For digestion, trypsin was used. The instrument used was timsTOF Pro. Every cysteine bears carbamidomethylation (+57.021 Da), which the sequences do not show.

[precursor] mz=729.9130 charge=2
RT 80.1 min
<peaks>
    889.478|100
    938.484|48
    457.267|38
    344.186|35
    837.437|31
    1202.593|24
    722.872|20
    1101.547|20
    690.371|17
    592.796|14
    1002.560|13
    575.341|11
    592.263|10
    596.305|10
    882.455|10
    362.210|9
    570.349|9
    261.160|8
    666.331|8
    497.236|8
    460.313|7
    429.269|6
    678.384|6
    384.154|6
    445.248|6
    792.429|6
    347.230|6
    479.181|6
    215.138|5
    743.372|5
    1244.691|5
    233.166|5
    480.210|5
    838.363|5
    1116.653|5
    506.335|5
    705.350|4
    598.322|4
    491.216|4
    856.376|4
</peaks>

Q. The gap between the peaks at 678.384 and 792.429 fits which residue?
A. It works out to 114.045, which fits asparagine (N) (residue mass 114.043).

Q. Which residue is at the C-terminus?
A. K (lysine).

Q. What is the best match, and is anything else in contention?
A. TLELIPNGDLVFK - confident

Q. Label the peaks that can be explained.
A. {"b2+": 215.138, "b3+": 344.186, "PNGD internal": 384.154, "a4+": 429.269, "y8++": 445.248, "b4+": 457.267, "PNGDL internal": 497.236, "y4+": 506.335, "b5+": 570.349, "PNGDLV internal": 596.305, "y6+": 678.384, "y7+": 792.429, "y8+": 889.478, "y9+": 1002.560, "y11+": 1244.691}